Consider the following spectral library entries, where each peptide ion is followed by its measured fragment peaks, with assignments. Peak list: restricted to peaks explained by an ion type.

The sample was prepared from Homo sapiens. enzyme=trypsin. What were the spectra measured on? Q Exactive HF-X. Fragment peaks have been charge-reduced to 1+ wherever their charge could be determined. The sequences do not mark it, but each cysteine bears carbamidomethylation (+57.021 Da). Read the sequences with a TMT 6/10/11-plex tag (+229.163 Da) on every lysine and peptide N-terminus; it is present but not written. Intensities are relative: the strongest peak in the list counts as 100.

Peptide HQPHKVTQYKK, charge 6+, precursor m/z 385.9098
101.07 6 imm(Q)
110.07 10 imm(H)
136.08 37 imm(Y)
184.12 3 b1++
207.12 9 internal PH-CO
230.17 100 cleaved tag
235.12 4 internal PH
243.81 4 b4+++
248.15 8 b2++
339.23 2 a1
358.27 2 y1-H2O
367.23 17 b1
376.28 31 y1
495.29 21 b2
592.38 4 internal PHK
701.41 27 a4
729.40 13 b4
733.54 33 y2
896.60 15 y3
1007.63 11 y4-NH3
1058.66 11 a5
1069.63 2 b5-NH3
1086.66 33 b5
1157.73 11 a6
1185.73 13 b6
1258.78 4 a7
1268.77 26 b7-H2O
1286.78 4 b7
1396.83 4 b8-H2O
1414.83 4 b8
Confidence in the match: confident, 99%

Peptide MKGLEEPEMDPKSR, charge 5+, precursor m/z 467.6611
102.06 17 imm(E)
175.12 10 y1
230.17 35 cleaved tag
349.73 4 y4-H2O++
716.46 100 y4
747.50 8 a3
775.49 42 b3
831.49 7 y5
860.58 42 a4
888.58 37 b4
962.53 18 y6
989.62 21 a5
1017.62 53 b5
1073.56 9 y7-H2O
1091.57 16 y7
1118.67 19 a6
1146.66 24 b6
1188.63 29 y8
Confidence in the match: confident, 99%